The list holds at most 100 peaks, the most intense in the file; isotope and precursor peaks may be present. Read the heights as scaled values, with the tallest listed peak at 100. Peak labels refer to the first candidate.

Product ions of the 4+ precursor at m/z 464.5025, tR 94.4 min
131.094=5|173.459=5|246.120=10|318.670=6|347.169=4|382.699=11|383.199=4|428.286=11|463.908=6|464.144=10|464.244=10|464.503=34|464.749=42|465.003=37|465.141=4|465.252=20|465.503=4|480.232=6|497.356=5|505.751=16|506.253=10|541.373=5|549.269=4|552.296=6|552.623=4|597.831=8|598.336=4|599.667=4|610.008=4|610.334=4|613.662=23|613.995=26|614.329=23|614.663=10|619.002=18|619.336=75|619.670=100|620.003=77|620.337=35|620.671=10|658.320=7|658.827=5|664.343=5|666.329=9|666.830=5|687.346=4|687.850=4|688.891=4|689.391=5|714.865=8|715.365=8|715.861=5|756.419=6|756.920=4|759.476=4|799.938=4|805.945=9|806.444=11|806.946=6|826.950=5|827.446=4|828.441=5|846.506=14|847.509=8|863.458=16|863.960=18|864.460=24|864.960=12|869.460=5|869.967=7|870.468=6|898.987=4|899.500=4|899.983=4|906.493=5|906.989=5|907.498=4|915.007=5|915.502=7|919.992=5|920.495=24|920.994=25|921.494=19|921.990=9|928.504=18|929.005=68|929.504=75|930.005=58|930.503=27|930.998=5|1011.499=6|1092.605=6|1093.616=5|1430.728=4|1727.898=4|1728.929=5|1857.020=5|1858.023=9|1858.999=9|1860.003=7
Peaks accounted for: 131.094 z1 +K, 246.120 z2 +D, 480.232 z4 +HP, 318.670 z5++ +R, 382.699 z6++ +Q, 863.458 z7 +V, 505.751 z8++ +M[+15.9949], 549.269 z9++ +S, 658.320 z11++ +FA, 714.865 z12++ +L, 869.460 z15++ +VPL, 428.286 c4, 541.373 c5 +L, 759.476 c7 +FA, 846.506 c8 +S, 1092.605 c10 +M[+15.9949]V, 688.891 c12++ +QR, 805.945 c14++ +HP, 1011.499 z8+H, 464.503 prec++++, 619.002 prec+++, 383.199 z6++ isotope, 506.253 z8++ isotope, 658.827 z11++ isotope, 689.391 c12++ isotope, 715.365 z12++ isotope, 715.861 z12++ 2nd isotope, 806.444 c14++ isotope, 806.946 c14++ 2nd isotope, 847.509 c8 isotope, 869.967 z15++ isotope, 870.468 z15++ 2nd isotope, 1093.616 c10 isotope
Interpretation: TVPLLFASM[+15.9949]VQRHPDK
Certainty: firm, 99%
Mods: oxidation on M9; Formula: C83H135N23O23S; Monoisotopic mass: 1853.9822 Da; Explained intensity: 21%; Protein: Long-chain fatty acid transport protein 4 (Slc27a4, Q91VE0); Species: Mus musculus; Observed mass: 1853.981 Da

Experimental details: The biological source of the sample is Mus musculus. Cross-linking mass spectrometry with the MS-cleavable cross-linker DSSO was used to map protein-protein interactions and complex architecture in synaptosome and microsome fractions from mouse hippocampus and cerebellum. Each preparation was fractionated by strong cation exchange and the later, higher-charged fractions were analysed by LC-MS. Sample details: run type: fraction series; strain: C57BL/6; material: hippocampus; extract: synaptosome fraction; treatment: DSSO cross-linking; fraction: SCX fraction 18. The sample was digested using trypsin. Note that the data were acquired on LTQ Orbitrap Elite with ETD fragmentation.